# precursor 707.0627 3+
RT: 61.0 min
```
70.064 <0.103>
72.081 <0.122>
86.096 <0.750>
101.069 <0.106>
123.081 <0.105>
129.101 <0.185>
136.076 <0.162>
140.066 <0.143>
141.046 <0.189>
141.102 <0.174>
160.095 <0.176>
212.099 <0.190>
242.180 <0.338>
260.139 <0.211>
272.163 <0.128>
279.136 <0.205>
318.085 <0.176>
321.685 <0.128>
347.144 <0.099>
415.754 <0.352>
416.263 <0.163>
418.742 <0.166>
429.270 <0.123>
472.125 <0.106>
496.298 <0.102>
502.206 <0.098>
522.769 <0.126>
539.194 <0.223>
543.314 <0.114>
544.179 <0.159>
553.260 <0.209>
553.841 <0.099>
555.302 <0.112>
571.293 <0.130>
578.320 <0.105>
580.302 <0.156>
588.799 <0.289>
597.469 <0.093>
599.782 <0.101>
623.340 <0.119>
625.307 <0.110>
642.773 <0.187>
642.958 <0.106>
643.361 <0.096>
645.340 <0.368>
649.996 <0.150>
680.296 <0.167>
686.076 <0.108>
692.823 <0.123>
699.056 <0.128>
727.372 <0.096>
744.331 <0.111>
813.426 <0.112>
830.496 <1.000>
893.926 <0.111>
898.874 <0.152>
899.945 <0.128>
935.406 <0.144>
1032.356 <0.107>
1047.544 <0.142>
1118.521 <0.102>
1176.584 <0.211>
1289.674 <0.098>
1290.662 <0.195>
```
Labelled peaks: y8+ = 830.496; y8++ = 415.754; b10+ = 1047.544; b11+ +E = 1176.584; b11++ = 588.799; b12+ +I = 1289.674; b12++ = 645.340; y1-H2O+ = 129.101; int. TTLI = 429.270; immonium P = 70.064; immonium L/I = 86.096; immonium Q = 101.069
Peptide candidates:
1. KLPSQSPPPDEIPASTTLIK [uncertain]

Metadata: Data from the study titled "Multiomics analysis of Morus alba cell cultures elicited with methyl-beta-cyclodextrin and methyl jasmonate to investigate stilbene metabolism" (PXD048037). Sample origin: Morus alba. Digestion protease: trypsin. Peptides were fragmented with CID and the spectra were recorded on 6550 iFunnel Q-TOF LC/MS.